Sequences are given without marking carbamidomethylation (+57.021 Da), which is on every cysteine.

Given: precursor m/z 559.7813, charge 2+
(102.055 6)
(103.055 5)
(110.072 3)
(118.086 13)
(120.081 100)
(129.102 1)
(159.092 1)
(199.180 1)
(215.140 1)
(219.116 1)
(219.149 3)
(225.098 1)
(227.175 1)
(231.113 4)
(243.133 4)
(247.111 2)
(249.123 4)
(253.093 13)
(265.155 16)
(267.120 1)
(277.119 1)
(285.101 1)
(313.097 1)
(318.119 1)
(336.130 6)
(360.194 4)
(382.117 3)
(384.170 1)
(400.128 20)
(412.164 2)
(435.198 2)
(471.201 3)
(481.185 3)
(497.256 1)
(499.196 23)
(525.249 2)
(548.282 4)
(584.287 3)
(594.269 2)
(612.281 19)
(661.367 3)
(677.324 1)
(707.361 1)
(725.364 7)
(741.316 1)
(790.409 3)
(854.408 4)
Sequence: DHM[Oxidation]VLLEFV
Chance of being right: 0.99
Modified residues: oxidation on M3
Calculated mass: 1117.5478 Da
Precursor error: +0.2 ppm
Intensity explained: 92%
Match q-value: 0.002
Precursor neutral mass: 1117.548 Da
Labelled peaks:
- 102.055: Imm-E
- 110.072: Imm-H
- 118.086: y1
- 120.081: Imm-F
- 199.180: internal-LL-CO
- 215.140: internal-LE-CO
- 219.116: internal-M[Oxidation]V-CO
- 225.098: a2
- 227.175: internal-LL
- 243.133: internal-LE
- 247.111: internal-M[Oxidation]V
- 249.123: internal-EF-CO
- 253.093: b2
- 265.155: y2
- 277.119: internal-EF
- 285.101: internal-HM[Oxidation]
- 336.130: b3-CH4SO
- 360.194: internal-M[Oxidation]VL
- 382.117: b3-H2O
- 384.170: internal-HM[Oxidation]V
- 400.128: b3
- 435.198: b4-CH4SO
- 471.201: a4
- 481.185: b4-H2O
- 497.256: internal-HM[Oxidation]VL
- 499.196: b4
- 548.282: b5-CH4SO
- 584.287: a5
- 594.269: b5-H2O
- 612.281: b5
- 661.367: b6-CH4SO
- 707.361: b6-H2O
- 725.364: b6
- 790.409: b7-CH4SO
- 854.408: b7

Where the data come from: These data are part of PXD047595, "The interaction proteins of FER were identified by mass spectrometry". Organism of origin: Arabidopsis thaliana. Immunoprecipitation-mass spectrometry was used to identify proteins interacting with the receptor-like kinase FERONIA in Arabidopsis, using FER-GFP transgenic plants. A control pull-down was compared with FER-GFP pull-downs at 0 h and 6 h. Experimental condition: genotype: FER-GFP transgenic; treatment: FER-GFP pull-down. The digestion used trypsin. Mass spectrometer Q Exactive Plus, fragmentation HCD.